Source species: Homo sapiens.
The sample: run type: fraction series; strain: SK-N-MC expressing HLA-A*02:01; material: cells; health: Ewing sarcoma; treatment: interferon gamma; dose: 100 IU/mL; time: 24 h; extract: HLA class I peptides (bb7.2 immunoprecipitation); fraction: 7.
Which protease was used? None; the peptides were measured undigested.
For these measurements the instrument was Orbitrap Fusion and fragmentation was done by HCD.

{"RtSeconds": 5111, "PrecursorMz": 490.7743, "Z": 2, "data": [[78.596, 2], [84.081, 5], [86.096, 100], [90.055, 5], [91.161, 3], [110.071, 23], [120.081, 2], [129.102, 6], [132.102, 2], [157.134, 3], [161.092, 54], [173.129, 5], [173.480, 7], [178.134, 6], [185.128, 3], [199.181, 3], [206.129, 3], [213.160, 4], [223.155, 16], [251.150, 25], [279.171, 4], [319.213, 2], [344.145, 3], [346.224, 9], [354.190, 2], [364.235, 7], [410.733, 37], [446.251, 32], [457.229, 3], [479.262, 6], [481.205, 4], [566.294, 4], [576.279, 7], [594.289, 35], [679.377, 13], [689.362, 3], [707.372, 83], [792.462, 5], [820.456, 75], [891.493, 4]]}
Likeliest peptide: HLIDDLLAA
How sure: 99%
Also possible: n/a
Mods: none
Formula: C44H73N11O14
Precursor mass error: +0.2 ppm
Order taken from the database: H1-L2
Assigned peaks: immonium L/I 86.096 | b(6) 707.372 | b(7) 820.456 | y(2) 161.092 | b(7) 2+ 410.733 | b(5) 594.289 | b(8) 2+ 446.251 | b(2) 251.150 | immonium H 110.071 | a(2) 223.155 | a(6) 679.377 | b(3)-H2O 346.224 | b(5)-H2O 576.279 | b(3) 364.235 | b(4) 479.262 | a(7) 792.462 | y(1) 90.055 | b(8) 891.493 | a(5) 566.294 | internal-LA-CO 157.134 | internal-LIDD 457.229 | internal-LA 185.128 | b(6)-H2O 689.362 | internal-IDD 344.145 | b(6) 2+ 354.190